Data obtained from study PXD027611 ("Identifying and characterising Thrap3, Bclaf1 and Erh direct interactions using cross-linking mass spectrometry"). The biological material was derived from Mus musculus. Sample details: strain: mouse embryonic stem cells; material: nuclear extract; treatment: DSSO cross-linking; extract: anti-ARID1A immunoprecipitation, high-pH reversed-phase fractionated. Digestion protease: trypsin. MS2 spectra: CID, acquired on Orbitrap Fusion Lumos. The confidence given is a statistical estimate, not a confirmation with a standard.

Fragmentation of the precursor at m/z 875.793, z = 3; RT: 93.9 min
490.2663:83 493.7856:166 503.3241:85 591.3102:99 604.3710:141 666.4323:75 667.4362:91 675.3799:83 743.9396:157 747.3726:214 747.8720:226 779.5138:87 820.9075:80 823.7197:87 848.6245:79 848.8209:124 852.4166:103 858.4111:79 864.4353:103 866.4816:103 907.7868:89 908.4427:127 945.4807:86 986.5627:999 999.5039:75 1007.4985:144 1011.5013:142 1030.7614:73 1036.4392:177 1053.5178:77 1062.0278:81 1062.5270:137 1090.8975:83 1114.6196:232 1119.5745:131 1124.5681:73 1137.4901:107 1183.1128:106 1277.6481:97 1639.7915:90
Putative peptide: LLYITPEM[Oxidation]AASASFQPTLNSLVSR
Confidence in the match: probable
Share of listed intensity explained: 46% | Bond coverage: 7 of 23 | From protein: ATP-dependent DNA helicase Q5 (Recql5, Q8VID5) | Protein positions: 125-148 | Organism: Mus musculus | Precursor neutral mass: 2624.357 Da | Residues whose order the peaks leave open: L1-I4, P6-A10, S11-A12, S13-F14, P16-L18, N19-R24
Matched peaks: 493.7856 [y(9)++]; 503.3241 [b(4)]; 604.3710 [b(5)]; 675.3799 [y(6)]; 986.5627 [y(9)]; 1011.5013 [y(19)++]; 1053.5178 [y(20)-NH3++]; 1062.0278 [y(20)++]; 1062.5270 [y(20)++ 13C]; 1114.6196 [y(10)]; 1119.5745 [b(10)]; 1277.6481 [b(12)]; 1639.7915 [b(15)]